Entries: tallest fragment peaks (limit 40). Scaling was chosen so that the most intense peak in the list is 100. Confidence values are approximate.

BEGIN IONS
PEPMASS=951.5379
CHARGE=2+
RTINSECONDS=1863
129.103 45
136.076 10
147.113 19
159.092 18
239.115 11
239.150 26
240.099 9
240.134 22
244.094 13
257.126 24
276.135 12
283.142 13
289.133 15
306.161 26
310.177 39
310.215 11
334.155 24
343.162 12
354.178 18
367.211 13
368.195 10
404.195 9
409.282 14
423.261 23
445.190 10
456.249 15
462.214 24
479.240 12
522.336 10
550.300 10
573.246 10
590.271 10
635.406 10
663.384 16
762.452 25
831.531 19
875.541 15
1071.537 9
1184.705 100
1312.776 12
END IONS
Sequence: WFQQKPGQAPVLVIYK
Posterior probability: 99%
Not ruled out: nothing close
PTMs: none | Molecular formula: C93H140N22O21 | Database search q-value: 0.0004 | From protein: Immunoglobulin lambda variable 3-27 (IGLV3-27, P01718) | Residues: 53-68 | Precursor neutral mass: 1901.061 Da
Fragment assignments: 1184.705 (y11), 129.103 (y1-H2O), 310.177 (y2), 306.161 (a2), 334.155 (b2), 462.214 (b3), 257.126 (int(QQ)), 423.261 (y3), 147.113 (y1), 831.531 (y7), 354.178 (int(PGQA)), 159.092 (imm(W)), 409.282 (int(PVLV)), 283.142 (int(PGQ)), 276.135 (int(FQ)), 310.215 (int(PVL)), 136.076 (imm(Y)), 573.246 (b4-NH3), 590.271 (b4), 635.406 (y5), 522.336 (y4), 550.300 (int(PGQAPV)), 445.190 (b3-NH3), 1071.537 (b9), 404.195 (int(FQQ))

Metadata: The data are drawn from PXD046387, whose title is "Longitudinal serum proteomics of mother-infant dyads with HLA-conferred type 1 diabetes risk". Source organism: Homo sapiens. Recorded for this sample: material: serum; clinical group: HLA-conferred type 1 diabetes risk. Digested with trypsin. The spectra come from Q Exactive HF, and fragmentation was by HCD.